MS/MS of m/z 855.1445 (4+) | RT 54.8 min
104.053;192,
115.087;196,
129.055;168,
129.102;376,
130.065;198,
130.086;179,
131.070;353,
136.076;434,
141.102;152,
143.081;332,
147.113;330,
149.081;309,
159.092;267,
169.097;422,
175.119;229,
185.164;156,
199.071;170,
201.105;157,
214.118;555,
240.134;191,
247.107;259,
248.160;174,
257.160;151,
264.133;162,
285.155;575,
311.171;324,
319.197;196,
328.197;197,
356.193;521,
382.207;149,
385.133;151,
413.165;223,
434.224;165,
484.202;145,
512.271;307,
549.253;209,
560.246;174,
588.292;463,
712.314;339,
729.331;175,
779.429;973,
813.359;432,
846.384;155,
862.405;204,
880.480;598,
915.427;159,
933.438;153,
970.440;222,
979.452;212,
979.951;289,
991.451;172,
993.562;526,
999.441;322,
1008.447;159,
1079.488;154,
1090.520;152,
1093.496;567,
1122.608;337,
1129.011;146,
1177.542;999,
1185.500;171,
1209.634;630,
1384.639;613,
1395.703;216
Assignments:
175.119	y1 +R
588.292	y6
1008.447	y9 +EQY
1079.488	y10 +A
1384.639	y13 +PAH
979.452	y18^2
1093.496	y20^2 +PM
729.331	y20^3
1129.011	y21^2 +A
1177.542	y22^2 +P
143.081	b2 +AA
214.118	b3 +A
285.155	b4 +A
356.193	b5 +A
862.405	b11
933.438	b12 +A
970.440	y18-H2O^2
915.427	b12-H2O
115.087	a2
257.160	a4
328.197	a5
104.053	imm. M
136.076	imm. Y
979.951	y18^2 isotope
First choice: AAAAAAGGGYTAMPAPMSVYSHPAHAEQYPGGMAR - strong, 90%
Monoisotopic mass: 3416.5489 Da
Precursor error: +0.0 ppm
Explained intensity: 42%
Cleavages seen: 15 of 34
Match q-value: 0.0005
Organism: Homo sapiens

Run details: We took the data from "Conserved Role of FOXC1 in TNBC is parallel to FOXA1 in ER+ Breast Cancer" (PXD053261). Species sampled: Homo sapiens. Recorded for this sample: strain: BT-549; material: cells (chromatin lysate); health: triple-negative breast cancer; medium: RPMI 1640 with 10% FBS; treatment: anti-FOXC1 pull-down; extract: RIME immunoprecipitation, on-bead tryptic digest. The protease here was trypsin. How were the spectra acquired? On Q Exactive HF, using HCD.